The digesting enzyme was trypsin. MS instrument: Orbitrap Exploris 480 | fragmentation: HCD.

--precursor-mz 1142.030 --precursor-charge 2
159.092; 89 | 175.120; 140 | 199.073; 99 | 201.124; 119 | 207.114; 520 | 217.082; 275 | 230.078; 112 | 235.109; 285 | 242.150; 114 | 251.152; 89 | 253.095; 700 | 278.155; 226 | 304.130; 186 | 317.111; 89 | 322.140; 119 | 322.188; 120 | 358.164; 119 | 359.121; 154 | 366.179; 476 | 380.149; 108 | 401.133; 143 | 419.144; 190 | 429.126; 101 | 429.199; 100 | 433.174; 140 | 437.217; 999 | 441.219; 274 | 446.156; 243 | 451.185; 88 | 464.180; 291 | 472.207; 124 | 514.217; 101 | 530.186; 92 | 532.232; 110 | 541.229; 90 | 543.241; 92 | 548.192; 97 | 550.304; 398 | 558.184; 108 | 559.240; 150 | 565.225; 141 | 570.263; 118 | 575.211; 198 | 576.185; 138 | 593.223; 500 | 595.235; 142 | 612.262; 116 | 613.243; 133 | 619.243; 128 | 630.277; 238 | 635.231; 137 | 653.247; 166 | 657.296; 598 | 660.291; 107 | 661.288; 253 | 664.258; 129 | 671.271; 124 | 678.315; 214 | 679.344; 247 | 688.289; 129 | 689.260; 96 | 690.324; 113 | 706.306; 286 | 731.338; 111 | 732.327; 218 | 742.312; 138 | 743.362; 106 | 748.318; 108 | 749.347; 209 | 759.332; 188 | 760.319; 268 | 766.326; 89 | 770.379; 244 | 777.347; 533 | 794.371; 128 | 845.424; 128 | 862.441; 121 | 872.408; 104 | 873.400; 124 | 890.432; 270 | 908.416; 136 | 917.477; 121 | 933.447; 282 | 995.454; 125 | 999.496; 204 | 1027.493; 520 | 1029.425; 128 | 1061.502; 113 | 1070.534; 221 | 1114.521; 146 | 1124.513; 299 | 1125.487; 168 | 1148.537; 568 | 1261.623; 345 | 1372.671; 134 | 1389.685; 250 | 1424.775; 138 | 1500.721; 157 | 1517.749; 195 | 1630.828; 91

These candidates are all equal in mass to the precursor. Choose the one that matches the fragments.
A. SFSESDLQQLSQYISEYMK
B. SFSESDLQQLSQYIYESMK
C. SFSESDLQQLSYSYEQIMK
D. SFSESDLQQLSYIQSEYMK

Answer: A
Matched b and y ions by option: 17 for A, 15 for B, 12 for C and 15 for D.

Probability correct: 99%
Peaks accounted for: a_2 at 207.114, b_2 at 235.109, y_2 at 278.155, b_3-H2O at 304.130, b_3 at 322.140, SEY internal at 380.149, SESD internal at 419.144, b_4-H2O at 433.174, y_3 at 441.219, b_4 at 451.185, y_4 at 570.263, b_6-H2O at 635.231, b_6 at 653.247, y_5 at 657.296, b_7-H2O at 748.318, b_7 at 766.326, y_6 at 770.379, y_7 at 933.447, y_8 at 1061.502, y_9 at 1148.537, y_10 at 1261.623, y_11 at 1389.685, y_12-NH3 at 1500.721, y_12 at 1517.749, y_13 at 1630.828